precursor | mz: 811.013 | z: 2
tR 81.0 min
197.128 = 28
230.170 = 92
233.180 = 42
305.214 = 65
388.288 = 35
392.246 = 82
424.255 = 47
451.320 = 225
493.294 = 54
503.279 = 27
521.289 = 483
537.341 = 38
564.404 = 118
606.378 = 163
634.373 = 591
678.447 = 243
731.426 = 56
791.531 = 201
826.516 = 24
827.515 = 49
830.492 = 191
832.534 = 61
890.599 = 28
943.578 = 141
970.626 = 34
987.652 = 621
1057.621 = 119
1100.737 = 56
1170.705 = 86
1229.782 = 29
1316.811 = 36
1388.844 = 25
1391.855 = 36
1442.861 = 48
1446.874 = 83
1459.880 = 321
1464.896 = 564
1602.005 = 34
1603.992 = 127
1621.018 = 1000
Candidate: [+304.2071]-SEIPVINLK[+304.2071]
Confidence: confident
Mods: a TMTpro tag on the N-terminus and a TMTpro tag on K9
Molecular formula: C62[13C]14H131N13[15N]4O20
Calculated monoisotopic mass: 1620.0107 Da
Backbone bonds with an ion: 8 of 8
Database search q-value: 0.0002
Protein match: Reticulon-3 (Rtn3, Q6RJR6)
Protein positions: 337-345
Neutral mass: 1620.011 Da
Annotated peaks: 451.32 y1; 564.40 y2; 678.45 y3; 791.53 y4; 890.60 y5; 987.65 y6; 1100.74 y7; 1229.78 y8; 392.25 b1; 521.29 b2; 634.37 b3; 731.43 b4; 830.49 b5; 943.58 b6; 1057.62 b7; 1170.71 b8; 970.63 y6-NH3; 503.28 b2-H2O; 493.29 a2; 606.38 a3; 1621.02 precursor; 197.13 PV internal; 424.26 PVIN internal; 537.34 PVINL internal; 305.21 whole tag

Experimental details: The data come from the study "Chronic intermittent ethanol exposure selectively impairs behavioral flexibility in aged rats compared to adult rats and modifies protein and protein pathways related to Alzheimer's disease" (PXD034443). Species: Rattus norvegicus. The enzyme used for digestion was trypsin. Acquired on Q Exactive HF.